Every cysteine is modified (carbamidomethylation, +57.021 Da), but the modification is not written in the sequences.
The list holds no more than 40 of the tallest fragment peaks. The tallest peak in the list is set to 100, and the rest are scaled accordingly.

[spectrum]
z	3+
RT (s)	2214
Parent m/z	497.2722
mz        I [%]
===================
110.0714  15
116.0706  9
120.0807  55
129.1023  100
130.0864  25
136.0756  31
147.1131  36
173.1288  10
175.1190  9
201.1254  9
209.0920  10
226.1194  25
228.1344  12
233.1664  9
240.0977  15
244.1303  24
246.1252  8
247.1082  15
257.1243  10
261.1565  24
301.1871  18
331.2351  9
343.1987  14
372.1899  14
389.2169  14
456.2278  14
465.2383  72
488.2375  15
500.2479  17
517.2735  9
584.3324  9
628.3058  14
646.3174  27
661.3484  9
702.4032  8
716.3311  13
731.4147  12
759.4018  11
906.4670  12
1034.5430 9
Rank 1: IDKVQFLEQQNK
How sure: 99%
PTMs: none
Calculated monoisotopic mass: 1488.7936 Da
Explained intensity: 59%
Cleavages seen: 8 of 11
Protein: Keratin, type II cytoskeletal 4 (KRT4, P19013)
Position in protein: 152-163
Species: Homo sapiens
Matched peaks:
120.0807: immonium F
129.1023: y1-H2O
130.0864: y1-NH3
147.1131: y1
201.1254: a2
228.1344: VQ internal
244.1303: y2-NH3
257.1243: QQ internal
261.1565: y2
343.1987: DKV internal
372.1899: y3-NH3
389.2169: y3
500.2479: y4-NH3
517.2735: y4
584.3324: b5
628.3058: y5-H2O
646.3174: y5
731.4147: b6
759.4018: y6
906.4670: y7
1034.5430: y8

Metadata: Sample source (organism): Homo sapiens. The sample: material: urine; method: Orbitrap Exploris 480, FAIMS 3 compensation voltages, 180 min gradient. Protease: trypsin. The technique used to fragment the peptides was HCD.